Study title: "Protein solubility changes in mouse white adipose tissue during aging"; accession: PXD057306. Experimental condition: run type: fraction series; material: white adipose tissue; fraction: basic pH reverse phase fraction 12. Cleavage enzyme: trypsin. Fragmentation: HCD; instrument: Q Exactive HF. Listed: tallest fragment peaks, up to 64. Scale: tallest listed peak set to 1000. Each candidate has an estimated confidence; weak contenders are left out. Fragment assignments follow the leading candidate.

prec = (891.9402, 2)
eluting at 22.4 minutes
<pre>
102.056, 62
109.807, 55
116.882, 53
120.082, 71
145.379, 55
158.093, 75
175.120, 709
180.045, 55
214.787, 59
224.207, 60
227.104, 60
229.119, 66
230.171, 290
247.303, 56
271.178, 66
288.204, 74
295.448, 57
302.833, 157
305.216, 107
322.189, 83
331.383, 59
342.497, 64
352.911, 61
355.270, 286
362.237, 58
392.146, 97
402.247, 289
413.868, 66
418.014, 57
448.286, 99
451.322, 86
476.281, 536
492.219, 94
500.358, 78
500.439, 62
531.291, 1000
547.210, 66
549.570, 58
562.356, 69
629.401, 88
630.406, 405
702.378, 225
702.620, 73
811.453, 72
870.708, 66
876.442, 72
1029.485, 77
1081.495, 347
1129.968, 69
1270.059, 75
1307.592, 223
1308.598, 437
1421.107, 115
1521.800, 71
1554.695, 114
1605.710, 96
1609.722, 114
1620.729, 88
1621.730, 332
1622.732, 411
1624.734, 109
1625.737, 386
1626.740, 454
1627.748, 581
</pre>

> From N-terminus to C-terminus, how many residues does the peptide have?
Residue count: 13.

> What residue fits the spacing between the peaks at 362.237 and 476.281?
The interval measures 114.044 and matches asparagine (N), residue mass 114.043.

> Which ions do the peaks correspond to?
175.120 -> y1, 288.204 -> y2, 402.247 -> y3, 531.291 -> y4, 1081.495 -> y9, 1307.592 -> y11, 362.237 -> b1, 476.281 -> b2, 702.378 -> b4, 876.442 -> b6, 158.093 -> y1-NH3, 271.178 -> y2-NH3, 448.286 -> a2, 102.056 -> immonium E, 120.082 -> immonium F, 305.216 -> cleaved tag

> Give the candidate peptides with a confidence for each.
[+304.2071]-GNPESSFNDENLR (secure, 99%)